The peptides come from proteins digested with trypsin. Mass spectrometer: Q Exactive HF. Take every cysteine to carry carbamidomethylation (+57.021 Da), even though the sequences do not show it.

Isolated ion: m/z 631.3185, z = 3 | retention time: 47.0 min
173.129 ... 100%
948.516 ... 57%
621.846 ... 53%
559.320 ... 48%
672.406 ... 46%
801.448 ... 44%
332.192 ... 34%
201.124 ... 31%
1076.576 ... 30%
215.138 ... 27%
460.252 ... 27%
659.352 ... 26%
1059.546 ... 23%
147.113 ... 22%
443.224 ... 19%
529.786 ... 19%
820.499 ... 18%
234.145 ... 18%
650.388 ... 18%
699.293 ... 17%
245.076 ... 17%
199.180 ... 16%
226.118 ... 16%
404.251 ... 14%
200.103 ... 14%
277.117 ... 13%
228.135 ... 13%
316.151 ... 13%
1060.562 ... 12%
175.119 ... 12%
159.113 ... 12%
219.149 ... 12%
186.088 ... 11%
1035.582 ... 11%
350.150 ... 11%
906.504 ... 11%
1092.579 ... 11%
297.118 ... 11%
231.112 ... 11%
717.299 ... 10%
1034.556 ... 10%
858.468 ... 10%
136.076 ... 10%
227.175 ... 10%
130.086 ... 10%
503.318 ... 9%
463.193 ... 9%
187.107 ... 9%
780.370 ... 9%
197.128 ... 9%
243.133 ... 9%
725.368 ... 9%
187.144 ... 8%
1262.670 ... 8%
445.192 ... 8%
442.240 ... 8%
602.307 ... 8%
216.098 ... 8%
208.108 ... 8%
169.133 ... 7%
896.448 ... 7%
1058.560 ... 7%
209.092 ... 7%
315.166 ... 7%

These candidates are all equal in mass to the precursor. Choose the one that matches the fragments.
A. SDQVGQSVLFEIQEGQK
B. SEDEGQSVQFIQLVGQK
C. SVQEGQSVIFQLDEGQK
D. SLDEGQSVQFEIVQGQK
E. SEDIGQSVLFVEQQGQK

D; SLDEGQSVQFEIVQGQK. Matching b and y ions: 2 for A, 3 for B, 4 for C, 13 for D and 7 for E.

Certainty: 99%
Fragment matches:
130.086 y1-NH3
147.113 y1
159.113 int. SV-CO
173.129 a2
186.088 int. GQ
187.107 int. SV
201.124 b2
215.138 int. EI-CO
216.098 int. QS
228.135 int. VQ
243.133 int. EI
245.076 int. DE
277.117 int. FE
315.166 y3-NH3
316.151 b3
332.192 y3
442.240 y4-H2O
443.224 y4-NH3
445.192 b4
460.252 y4
529.786 y9-H2O²⁺
559.320 y5
602.307 y16³⁺
672.406 y6
699.293 b7-H2O
717.299 b7
801.448 y7
948.516 y8
1058.560 y9-H2O
1059.546 y9-NH3
1076.576 y9
1262.670 y11